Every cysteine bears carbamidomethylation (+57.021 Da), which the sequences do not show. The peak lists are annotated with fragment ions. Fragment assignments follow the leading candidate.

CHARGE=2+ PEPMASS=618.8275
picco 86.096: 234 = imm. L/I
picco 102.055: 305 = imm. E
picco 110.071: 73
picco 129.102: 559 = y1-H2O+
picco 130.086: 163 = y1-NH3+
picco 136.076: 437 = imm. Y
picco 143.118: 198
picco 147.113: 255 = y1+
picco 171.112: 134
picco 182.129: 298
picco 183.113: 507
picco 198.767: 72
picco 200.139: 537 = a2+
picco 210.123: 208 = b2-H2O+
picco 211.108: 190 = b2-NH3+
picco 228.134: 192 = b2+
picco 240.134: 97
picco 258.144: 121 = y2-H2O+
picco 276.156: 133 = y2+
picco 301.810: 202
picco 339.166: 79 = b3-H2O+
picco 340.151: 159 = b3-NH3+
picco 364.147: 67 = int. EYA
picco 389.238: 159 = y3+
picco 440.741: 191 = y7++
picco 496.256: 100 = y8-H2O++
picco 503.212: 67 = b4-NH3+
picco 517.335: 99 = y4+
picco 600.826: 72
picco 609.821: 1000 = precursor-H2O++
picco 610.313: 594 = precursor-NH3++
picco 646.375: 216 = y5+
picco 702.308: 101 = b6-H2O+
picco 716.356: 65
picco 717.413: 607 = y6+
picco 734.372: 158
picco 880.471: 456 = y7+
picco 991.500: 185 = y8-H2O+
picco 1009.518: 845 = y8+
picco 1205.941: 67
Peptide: QVEYAEKLEK
Match confidence: almost certain, 99%
Also possible: none
Molecular formula: C55H89N13O19
Calculated mass: 1235.6398 Da
Mass error: +0.5 ppm
Cleavages seen: 8 of 9
From protein: Protein BZZ1 (SMACR_03228, A0A8S8ZU97)
Protein's organism: Sordaria macrospora
Observed mass: 1235.640 Da
Order not fixed by the main ion series: Q1-V2

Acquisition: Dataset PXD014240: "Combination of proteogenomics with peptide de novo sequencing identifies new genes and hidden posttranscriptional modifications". The sample is from Sordaria macrospora. Conditions of this sample: strain: R19027 (wild type); genotype: wild type; genome: PRJNA391581; material: mycelium; time: 7 days; medium: BMM liquid medium; method: trypsin digestion, pH 8. Protease: trypsin.